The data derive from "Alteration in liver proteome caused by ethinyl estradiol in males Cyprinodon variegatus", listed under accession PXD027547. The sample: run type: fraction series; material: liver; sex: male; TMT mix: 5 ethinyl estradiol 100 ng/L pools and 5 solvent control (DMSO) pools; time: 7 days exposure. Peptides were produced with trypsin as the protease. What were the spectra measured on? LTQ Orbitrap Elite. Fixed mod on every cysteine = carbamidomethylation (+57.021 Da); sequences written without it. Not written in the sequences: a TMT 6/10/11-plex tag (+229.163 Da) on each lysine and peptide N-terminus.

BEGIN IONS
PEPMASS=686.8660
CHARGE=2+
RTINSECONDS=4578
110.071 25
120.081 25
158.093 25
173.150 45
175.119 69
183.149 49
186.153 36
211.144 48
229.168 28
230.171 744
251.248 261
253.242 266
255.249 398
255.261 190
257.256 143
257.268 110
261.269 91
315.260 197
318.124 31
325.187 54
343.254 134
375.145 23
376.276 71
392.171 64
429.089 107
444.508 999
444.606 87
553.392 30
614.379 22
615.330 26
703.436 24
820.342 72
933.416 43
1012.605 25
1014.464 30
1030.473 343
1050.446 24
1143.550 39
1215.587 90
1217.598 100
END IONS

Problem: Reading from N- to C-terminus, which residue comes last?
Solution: Arginine [R].

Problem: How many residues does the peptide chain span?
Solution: 10 amino acid residues.

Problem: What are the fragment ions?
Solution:
ion	m/z
y1-NH3	158.093
y1	175.119
intact tag	230.171
a1	315.260
y2-NH3	318.124
b1	343.254
y3-NH3	375.145
y3	392.171
b3	553.392
y7	820.342
y8	933.416
y9	1030.473

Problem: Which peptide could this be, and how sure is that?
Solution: IPLNQGEGCR (prob. 99%)